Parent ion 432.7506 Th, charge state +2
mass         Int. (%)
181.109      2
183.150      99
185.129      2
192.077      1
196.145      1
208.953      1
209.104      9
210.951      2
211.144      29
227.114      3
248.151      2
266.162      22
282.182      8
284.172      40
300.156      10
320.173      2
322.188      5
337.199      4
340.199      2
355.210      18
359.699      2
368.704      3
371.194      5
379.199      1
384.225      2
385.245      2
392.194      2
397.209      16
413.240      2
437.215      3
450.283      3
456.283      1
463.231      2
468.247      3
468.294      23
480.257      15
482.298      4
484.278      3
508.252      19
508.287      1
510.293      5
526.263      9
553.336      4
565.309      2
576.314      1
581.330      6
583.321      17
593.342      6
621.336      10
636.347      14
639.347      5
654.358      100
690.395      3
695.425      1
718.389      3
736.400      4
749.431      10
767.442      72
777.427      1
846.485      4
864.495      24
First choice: PLADIAHK
Confidence: 0.99
PTMs: none; Chemical formula: C39H65N11O11; Calculated mass: 863.4865 Da; Mass error: +0.2 ppm; Share of listed intensity explained: 84%; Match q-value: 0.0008; Protein match: Acetyl-CoA carboxylase (ACC1, Q00955); Specificity: one end was not made by the enzyme; Order taken from the database: none
Assigned peaks:
m/z 284.172: y2+
m/z 355.210: y3+
m/z 468.294: y4+
m/z 583.321: y5+
m/z 654.358: y6+
m/z 767.442: y7+
m/z 384.225: y7++
m/z 211.144: b2+
m/z 282.182: b3+
m/z 397.209: b4+
m/z 510.293: b5+
m/z 581.330: b6+
m/z 718.389: b7+
m/z 359.699: b7++
m/z 266.162: y2-H2O+
m/z 337.199: y3-H2O+
m/z 450.283: y4-H2O+
m/z 565.309: y5-H2O+
m/z 636.347: y6-H2O+
m/z 749.431: y7-H2O+
m/z 379.199: b4-H2O+
m/z 183.150: a2+
m/z 482.298: a5+
m/z 553.336: a6+
m/z 690.395: a7+
m/z 864.495: prec+
m/z 181.109: internal-AH-CO
m/z 185.129: internal-LA
m/z 209.104: internal-AH
m/z 300.156: internal-LAD
m/z 322.188: internal-IAH
m/z 371.194: internal-ADIA
m/z 413.240: internal-LADI
m/z 437.215: internal-DIAH

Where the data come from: The material is from Saccharomyces cerevisiae. Recorded for this sample: material: affinity pull-down eluate. enzyme=trypsin. The spectra were recorded on Orbitrap Fusion Lumos. Multiply charged fragments may be listed at their singly charged m/z, since the data were charge-deconvoluted.